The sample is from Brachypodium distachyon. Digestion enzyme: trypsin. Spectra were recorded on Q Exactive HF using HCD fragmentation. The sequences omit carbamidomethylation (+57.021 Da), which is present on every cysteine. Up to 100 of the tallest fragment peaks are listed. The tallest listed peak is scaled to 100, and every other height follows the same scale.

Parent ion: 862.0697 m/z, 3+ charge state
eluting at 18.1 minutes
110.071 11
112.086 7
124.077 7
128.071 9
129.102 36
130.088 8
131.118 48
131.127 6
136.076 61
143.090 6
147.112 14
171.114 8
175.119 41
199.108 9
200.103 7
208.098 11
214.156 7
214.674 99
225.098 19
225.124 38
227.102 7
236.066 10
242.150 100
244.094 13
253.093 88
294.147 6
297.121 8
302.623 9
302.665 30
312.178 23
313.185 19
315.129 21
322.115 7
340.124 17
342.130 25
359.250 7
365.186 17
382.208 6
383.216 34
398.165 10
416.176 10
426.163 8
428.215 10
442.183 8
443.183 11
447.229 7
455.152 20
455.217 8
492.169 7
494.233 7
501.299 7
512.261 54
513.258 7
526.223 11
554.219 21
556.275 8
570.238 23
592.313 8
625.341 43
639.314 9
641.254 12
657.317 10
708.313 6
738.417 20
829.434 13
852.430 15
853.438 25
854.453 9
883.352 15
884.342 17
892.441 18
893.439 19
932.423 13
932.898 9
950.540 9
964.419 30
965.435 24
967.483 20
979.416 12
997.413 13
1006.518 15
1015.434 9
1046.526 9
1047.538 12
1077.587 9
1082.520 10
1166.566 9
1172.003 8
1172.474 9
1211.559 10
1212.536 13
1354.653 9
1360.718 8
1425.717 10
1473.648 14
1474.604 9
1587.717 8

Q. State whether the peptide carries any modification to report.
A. Yes. To report: deamidation on Q20 and oxidation on M22.

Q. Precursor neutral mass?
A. From (m/z − 1.00728) × 3 we get 2583.187 Da.

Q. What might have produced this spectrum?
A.
* DHSDVSNQLYANYAIGKDVQ(deam)AM(ox)K - 95%

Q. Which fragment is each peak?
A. 110.071 is imm H; 129.102 is y1-H2O; 130.088 is y1-NH3; 136.076 is imm Y; 147.112 is y1; 225.098 is a2; 242.150 is internal AIG; 253.093 is b2; 294.147 is y2; 322.115 is b3-H2O; 340.124 is b3; 365.186 is y3; 416.176 is internal DVSN; 442.183 is b8(2+); 447.229 is y8(2+); 455.152 is b4; 494.233 is y4; 526.223 is a5; 554.219 is b5; 641.254 is b6; 708.313 is y6; 883.352 is b8; 893.439 is y8; 979.416 is b9-NH3; 1006.518 is y9; 1166.566 is y21(2+); 1212.536 is b11-H2O; 1354.653 is y12; 1425.717 is y13

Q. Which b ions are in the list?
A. b2, b3, b4, b5, b6 and b8.

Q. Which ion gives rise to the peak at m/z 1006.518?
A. m/z 1006.518 is labelled y9, which refers to the last 9 residues (IGKDVQAMK), charge 1+.